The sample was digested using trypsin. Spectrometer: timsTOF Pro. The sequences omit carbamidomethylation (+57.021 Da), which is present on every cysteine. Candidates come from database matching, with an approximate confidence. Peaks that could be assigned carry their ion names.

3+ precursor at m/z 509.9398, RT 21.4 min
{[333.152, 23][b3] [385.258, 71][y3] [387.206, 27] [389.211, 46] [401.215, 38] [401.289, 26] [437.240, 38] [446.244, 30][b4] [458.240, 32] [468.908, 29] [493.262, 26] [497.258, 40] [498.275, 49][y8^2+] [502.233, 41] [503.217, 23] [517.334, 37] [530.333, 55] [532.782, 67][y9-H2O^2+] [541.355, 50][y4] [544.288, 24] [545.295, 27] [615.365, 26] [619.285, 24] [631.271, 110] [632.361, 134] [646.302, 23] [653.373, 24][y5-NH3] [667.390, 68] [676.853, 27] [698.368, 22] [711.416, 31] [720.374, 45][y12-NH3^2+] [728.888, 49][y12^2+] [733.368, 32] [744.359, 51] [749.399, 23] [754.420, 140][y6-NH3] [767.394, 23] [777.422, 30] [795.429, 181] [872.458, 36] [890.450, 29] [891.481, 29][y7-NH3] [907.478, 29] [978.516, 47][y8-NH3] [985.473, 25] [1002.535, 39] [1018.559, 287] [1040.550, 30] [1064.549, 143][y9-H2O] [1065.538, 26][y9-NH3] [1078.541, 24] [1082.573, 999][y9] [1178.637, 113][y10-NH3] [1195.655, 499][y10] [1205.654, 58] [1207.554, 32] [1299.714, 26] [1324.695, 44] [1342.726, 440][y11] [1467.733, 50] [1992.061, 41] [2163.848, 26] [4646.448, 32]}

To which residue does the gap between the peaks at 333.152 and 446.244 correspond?
Gap: 113.092 | Match: leucine or isoleucine (L/I) | Residue mass: 113.084

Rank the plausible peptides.
* ANFISSHTERPLR (confidence 0.99)

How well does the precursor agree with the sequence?
With a calculated m/z of 509.9391, the error comes to +1.4 ppm.

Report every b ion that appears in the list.
b3 and b4.

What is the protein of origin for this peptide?
Activating signal cointegrator 1 complex subunit 3 (IZO911_LOCUS2241, A0A813MGH2, Adineta steineri), residues 1571 to 1583 (shared; other genes: 6).

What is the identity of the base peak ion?
m/z 1082.573 represents y9, namely the last 9 residues (SSHTERPLR), charge 1+.